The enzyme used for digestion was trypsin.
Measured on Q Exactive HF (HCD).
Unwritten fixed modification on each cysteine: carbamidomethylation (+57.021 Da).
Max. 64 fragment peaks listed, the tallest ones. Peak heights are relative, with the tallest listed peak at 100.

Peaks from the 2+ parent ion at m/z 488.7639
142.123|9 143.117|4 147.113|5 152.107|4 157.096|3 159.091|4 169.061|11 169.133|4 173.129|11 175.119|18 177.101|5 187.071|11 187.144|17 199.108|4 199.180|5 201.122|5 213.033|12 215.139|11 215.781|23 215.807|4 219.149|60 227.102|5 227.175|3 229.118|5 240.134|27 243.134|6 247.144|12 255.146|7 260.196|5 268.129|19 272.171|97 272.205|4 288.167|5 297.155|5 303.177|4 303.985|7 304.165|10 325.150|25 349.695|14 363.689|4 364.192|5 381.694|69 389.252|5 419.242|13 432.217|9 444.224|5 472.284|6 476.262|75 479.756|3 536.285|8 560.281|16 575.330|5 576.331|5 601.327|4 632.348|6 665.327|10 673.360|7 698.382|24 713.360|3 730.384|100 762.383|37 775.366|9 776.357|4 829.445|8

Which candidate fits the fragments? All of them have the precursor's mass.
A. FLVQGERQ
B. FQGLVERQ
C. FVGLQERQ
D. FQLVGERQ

FVGLQERQ (C). Matching b and y ions: 3 for A, 3 for B, 8 for C and 3 for D.

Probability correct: 0.99
Interpreted peaks: y6 = 730.384, a2 = 219.149, y4 = 560.281, b2 = 247.144, b3 = 304.165, y3 = 432.217, y7 = 829.445, y5 = 673.360, y2 = 303.177, y6-17 = 713.360, precursor-18(2+) = 479.756